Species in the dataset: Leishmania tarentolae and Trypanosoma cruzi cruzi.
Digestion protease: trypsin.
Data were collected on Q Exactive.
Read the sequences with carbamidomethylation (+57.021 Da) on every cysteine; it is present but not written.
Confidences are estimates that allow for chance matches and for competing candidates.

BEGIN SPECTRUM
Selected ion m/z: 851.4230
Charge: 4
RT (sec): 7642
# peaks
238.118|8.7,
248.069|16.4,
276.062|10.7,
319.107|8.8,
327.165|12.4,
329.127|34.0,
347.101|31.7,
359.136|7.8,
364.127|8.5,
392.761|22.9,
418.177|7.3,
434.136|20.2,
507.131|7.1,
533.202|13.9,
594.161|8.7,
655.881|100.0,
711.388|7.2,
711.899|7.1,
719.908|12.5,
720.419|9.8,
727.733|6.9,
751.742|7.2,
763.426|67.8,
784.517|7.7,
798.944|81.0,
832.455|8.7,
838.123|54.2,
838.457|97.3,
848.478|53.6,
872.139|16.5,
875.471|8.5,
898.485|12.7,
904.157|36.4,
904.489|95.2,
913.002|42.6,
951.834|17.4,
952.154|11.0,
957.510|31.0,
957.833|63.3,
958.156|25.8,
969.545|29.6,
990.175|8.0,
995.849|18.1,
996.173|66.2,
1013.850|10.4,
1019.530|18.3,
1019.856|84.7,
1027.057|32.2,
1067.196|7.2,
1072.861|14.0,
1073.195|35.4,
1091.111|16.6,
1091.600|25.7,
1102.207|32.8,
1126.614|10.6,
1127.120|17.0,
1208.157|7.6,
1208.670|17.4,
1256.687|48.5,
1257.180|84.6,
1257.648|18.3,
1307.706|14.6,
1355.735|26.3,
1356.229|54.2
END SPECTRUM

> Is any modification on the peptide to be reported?
No, nothing to report.

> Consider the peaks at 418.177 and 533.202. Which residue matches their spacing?
The gap comes to 115.025. The residue that fits is aspartate (D), residue mass 115.027.

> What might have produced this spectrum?
VSCADCPTPYAKDLEVASQPQVSDVLAVARR [confident, 99%]

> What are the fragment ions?
248.069 (int(SC)); 319.107 (int(SCA)); 329.127 (b3-18); 347.101 (int(CAD)); 359.136 (int(CPT)); 392.761 (y7^2); 418.177 (b4); 434.136 (int(SCAD)); 507.131 (int(CADC)); 533.202 (b5); 655.881 (y12^2); 711.388 (y13-17^2); 719.908 (y13^2); 727.733 (y20^3); 763.426 (y14^2); 784.517 (y7); 798.944 (y15^2); 838.123 (y23^3); 838.457 (y23^3 isotope); 848.478 (y16^2); 904.157 (y25^3); 904.489 (y17-17^2); 913.002 (y17^2); 957.510 (y26^3); 969.545 (y18^2); 995.849 (y27^3); 1019.530 (y28^3); 1027.057 (y19^2); 1072.861 (y29^3); 1073.195 (y29^3 isotope); 1091.111 (y20^2); 1126.614 (y21^2); 1127.120 (y21^2 isotope); 1208.157 (y22^2); 1256.687 (y23^2); 1257.180 (y23^2 isotope); 1355.735 (y25^2); 1356.229 (y25^2 isotope)

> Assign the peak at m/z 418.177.
m/z 418.177 corresponds to b4, i.e. the first 4 residues (VSCA), charge 1+.

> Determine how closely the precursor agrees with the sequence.
The error is -2.3 ppm relative to the theoretical m/z of 851.4250.